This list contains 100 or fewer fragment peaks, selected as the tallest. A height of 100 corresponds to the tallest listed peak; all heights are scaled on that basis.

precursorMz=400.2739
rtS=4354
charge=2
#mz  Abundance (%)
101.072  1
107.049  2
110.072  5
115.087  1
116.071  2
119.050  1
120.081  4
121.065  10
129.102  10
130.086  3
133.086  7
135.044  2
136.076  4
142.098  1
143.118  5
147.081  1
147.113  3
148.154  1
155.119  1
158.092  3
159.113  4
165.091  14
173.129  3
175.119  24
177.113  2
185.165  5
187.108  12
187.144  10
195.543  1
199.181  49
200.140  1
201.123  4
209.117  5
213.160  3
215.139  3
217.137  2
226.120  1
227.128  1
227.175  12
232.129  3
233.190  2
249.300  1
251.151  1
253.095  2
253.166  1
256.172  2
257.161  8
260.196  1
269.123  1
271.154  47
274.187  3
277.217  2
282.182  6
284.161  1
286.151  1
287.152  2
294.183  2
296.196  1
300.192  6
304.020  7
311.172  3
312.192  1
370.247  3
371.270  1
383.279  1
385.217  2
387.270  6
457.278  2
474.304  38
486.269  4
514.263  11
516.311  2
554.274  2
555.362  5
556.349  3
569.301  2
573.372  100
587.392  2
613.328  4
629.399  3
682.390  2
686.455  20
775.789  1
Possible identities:
1) IIVSLVR [0.99]
Modified residues: none
Calculated mass: 798.5327 Da
Error: +0.7 ppm
Backbone bonds with an ion: 6 of 6
Source protein: DNA polymerase III subunit gamma/tau (dnaX, A0AAI8MKR0)
Location: 471-477
Protein's organism: Helicobacter cinaedi
Precursor neutral mass: 798.533 Da
Order taken from the database: none
Fragment annotation: [(573.37, "y5"), (199.18, "a2"), (474.30, "y4"), (175.12, "y1"), (686.46, "y6"), (227.18, "b2"), (187.11, "internal VS"), (257.16, "y2-NH3"), (282.18, "internal IVS-H2O"), (387.27, "y3"), (300.19, "internal IVS"), (185.17, "internal IV-CO"), (555.36, "y5-H2O"), (201.12, "internal SL"), (159.11, "internal VS-CO"), (274.19, "y2"), (173.13, "internal SL-CO"), (158.09, "y1-NH3"), (213.16, "internal IV"), (556.35, "y5-NH3"), (370.25, "y3-NH3"), (457.28, "y4-NH3")]

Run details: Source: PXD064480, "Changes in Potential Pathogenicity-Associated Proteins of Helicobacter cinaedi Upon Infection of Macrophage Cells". Sample source (organism): Helicobacter cinaedi CCUG 18818 = ATCC BAA-847. Sample conditions: strain: ATCC BAA-847. Cleaved with trypsin. For these measurements the instrument was Q Exactive HF.